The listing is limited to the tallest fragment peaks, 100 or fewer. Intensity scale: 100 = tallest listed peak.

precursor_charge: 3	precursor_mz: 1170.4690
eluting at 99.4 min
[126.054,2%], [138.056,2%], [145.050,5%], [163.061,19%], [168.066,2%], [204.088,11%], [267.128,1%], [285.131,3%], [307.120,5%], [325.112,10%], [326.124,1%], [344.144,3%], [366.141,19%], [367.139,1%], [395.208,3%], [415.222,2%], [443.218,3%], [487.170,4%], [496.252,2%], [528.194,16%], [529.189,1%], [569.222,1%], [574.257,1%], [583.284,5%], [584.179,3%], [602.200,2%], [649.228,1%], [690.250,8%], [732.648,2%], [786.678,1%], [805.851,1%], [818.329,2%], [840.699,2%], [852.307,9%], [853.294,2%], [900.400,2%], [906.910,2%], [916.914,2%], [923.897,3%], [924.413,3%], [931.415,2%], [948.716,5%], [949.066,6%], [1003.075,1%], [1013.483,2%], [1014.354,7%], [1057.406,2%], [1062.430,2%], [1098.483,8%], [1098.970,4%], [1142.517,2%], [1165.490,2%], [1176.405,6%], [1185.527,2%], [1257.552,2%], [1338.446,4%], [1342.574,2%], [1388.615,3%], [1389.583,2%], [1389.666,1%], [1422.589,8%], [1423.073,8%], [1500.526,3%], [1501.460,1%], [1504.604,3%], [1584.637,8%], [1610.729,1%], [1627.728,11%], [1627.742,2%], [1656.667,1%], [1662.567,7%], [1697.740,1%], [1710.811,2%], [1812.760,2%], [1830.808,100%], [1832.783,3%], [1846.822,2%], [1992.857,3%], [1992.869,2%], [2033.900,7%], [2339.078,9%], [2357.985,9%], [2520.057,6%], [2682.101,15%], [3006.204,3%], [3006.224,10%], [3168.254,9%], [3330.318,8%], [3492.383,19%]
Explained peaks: y_3 +GYR 395.208; y_4 +T 496.252; y_5 +S 583.284; y_10 1185.527; b_3 +DID 344.144; b_4 +V 443.218; b_5 +M 574.257; b_7 +DE 818.329; b_8 +L 931.415; a_4 415.222; ox HexNAc fragment 138.056; ox HexNAc-2H2O 168.066; ox HexNAc 204.088; ox HexHexNAc 366.141; ox Hex2HexNAc 528.194; Y3 3+ 732.648; Y4 3+ 786.678; Y5 3+ 840.699; Y3 2+ 1098.483; Y0 1627.728; Y1 1830.808; Y2 2033.900; Y4 2357.985; Y5 2520.057
Peptide: DIDVMDELNSTGYR carrying about 1882 Da of N-glycan of unsettled composition (confidence 90%)

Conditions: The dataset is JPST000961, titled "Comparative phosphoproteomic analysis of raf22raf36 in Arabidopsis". The origin of the sample is Arabidopsis thaliana. The enzyme used for digestion was trypsin. Instrument = TripleTOF 5600.